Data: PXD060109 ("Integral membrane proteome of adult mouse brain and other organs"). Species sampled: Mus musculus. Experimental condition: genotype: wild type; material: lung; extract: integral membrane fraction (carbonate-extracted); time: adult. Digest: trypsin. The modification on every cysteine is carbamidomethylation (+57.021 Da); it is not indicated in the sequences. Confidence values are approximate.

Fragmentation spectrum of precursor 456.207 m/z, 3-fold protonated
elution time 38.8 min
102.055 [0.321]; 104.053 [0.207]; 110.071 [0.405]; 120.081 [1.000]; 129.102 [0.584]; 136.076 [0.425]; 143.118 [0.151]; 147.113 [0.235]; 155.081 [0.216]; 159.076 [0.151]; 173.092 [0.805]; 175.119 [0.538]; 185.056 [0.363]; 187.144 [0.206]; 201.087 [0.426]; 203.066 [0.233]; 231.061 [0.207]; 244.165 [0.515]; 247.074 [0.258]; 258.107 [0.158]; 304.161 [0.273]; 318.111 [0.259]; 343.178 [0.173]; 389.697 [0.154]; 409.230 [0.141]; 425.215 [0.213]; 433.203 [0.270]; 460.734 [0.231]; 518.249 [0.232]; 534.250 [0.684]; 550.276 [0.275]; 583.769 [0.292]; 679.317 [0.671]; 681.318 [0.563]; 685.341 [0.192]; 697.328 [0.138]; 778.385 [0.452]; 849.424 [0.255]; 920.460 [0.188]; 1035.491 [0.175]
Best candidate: AEMDAAVESCKR
Reliability: 99%
Modifications: only the fixed ones | Calculated monoisotopic mass: 1365.6017 Da | Bonds covered: 8 of 11 | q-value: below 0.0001 | From protein: Methylmalonate-semialdehyde/malonate-semialdehyde dehydrogenase [acylating], mitochondrial (Aldh6a1, Q9EQ20) | Location: 77-88 | Organism: Mus musculus | Measured neutral mass: 1365.599 Da
Labelled peaks: E immonium (102.06); M immonium (104.05); a2 (173.09); y1 (175.12); b2 (201.09); internal DAA (258.11); internal MDA (318.11); y6^2 (389.70); y7^2 (425.22); y8^2 (460.73); y9^2 (518.25); y4 (550.28); y10^2 (583.77); y5 (679.32); y6 (778.39); y7 (849.42); y8 (920.46); y9 (1035.49)